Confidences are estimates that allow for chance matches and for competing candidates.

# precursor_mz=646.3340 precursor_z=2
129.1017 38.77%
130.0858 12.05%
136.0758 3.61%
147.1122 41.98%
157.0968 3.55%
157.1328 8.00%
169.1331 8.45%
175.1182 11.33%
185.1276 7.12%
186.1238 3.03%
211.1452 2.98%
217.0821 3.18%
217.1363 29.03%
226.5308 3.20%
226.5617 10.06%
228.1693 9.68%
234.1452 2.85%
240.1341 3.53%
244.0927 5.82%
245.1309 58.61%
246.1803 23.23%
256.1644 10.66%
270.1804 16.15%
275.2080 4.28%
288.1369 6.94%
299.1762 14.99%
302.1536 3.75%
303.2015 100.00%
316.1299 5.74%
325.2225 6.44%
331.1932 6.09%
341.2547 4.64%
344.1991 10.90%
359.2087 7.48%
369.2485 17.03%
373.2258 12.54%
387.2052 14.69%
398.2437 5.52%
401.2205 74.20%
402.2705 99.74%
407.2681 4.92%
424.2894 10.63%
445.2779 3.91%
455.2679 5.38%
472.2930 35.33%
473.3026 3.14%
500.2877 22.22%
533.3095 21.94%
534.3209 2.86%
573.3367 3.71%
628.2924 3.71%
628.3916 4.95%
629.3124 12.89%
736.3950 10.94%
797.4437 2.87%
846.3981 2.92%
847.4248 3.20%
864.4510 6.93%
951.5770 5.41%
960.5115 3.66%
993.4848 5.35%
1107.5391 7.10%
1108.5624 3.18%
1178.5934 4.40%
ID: IANEQYQNAIK
Certainty: 90%
Could also be: nothing close
Elemental formula: C56H90N16O19; Error: -2.6 ppm; Share of listed intensity explained: 19%; Source protein: Carbohydrate ABC transporter substrate-binding protein, CUT1 family (Ferpe_0815, H9UBN8)
Ions assigned: [(147.11, "y1"), (129.10, "y1-H2O"), (299.18, "b3"), (130.09, "y1-NH3"), (736.40, "y6"), (157.13, "a2"), (185.13, "b2"), (1107.54, "y9"), (864.45, "y7"), (993.48, "y8"), (1178.59, "y10"), (445.28, "y4"), (573.34, "y5"), (136.08, "imm Y"), (847.42, "y7-NH3")]

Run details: The origin of the sample is Fervidobacterium pennivorans DSM 9078. Conditions of this sample: strain: DSM 9078; genome: CP003260. Proteins were cut into peptides with trypsin. The peptides were measured on Orbitrap Exploris 480.